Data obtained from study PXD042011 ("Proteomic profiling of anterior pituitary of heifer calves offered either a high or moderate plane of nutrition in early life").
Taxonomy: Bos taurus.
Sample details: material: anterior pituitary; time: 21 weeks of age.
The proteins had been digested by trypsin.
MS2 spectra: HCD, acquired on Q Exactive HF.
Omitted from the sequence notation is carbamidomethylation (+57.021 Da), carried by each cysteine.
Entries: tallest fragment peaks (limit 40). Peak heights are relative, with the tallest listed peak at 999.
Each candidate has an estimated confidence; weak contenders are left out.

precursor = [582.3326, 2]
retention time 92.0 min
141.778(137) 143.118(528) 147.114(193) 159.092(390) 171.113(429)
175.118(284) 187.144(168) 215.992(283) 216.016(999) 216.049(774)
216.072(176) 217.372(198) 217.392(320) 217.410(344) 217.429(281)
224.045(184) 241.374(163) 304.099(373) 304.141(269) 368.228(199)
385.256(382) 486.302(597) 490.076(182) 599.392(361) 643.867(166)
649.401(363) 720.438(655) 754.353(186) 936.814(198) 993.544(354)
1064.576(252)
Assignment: VASWATLFLR
ID confidence: 99%
Competing matches: n/a
Monoisotopic mass: 1162.6499 Da
Matched intensity: 31%
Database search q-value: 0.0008
Neutral mass: 1162.651 Da
Explained peaks:
- a2+, 143.118
- immonium W, 159.092
- b2+, 171.113
- y1+, 175.118
- y5+, 649.401
- y6+, 720.438
- y8+, 993.544
- y9+, 1064.576